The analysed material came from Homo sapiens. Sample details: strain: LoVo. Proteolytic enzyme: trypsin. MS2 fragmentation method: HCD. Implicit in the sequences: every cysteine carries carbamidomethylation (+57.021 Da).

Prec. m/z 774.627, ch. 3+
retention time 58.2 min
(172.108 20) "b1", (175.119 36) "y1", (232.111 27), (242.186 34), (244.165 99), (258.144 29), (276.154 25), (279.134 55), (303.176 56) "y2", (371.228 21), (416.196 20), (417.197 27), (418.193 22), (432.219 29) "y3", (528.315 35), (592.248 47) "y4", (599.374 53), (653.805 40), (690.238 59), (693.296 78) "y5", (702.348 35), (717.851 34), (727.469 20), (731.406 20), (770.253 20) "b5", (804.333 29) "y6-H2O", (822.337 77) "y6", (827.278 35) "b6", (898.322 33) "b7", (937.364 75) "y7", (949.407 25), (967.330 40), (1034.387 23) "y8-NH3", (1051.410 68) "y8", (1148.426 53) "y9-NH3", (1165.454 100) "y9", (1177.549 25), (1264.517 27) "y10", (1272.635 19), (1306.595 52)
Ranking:
1) (carb)-KCCYDGACVNNDETCEQR [99%]
Mods: carbamylation on the N-terminus
Elemental formula: C87H136N30O37S4
Explained intensity: 50%
Cleavages seen: 14 of 17
From protein: Complement C5 (C5, P01031)
Protein positions: 697-714
Species: Homo sapiens
Residues the ladder does not order: C2-D5